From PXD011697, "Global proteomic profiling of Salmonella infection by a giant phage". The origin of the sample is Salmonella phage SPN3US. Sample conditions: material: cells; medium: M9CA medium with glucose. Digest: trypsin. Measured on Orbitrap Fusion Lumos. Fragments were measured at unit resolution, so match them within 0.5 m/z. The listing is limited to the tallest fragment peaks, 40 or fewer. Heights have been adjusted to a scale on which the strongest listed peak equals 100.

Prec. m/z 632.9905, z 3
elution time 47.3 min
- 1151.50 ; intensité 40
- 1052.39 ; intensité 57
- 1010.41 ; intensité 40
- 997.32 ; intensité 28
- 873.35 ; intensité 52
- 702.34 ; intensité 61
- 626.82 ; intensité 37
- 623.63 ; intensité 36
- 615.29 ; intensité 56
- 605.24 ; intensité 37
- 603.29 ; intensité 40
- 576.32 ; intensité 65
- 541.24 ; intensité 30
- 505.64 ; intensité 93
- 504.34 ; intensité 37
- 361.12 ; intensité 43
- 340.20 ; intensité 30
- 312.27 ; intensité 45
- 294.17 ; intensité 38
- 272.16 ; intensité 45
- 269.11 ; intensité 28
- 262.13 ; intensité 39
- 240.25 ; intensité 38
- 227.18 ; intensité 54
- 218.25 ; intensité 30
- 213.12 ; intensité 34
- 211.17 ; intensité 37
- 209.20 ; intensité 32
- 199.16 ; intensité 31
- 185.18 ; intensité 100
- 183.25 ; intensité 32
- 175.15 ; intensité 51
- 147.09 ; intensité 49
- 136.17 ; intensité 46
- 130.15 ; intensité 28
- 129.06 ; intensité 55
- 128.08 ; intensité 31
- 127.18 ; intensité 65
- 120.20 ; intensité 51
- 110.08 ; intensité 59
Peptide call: SAIYPLTPEQNAAAHASR (90%)
Error: +0.4 ppm; Cleavages seen: 6 of 17; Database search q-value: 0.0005; Observed mass: 1895.950 Da
Ions assigned: y1 175.15, y2 262.13, y5 541.24, y11 1151.50, y11 2+ 576.32, y12 2+ 626.82, b3 272.16, Imm-H 110.08, Imm-Y 136.17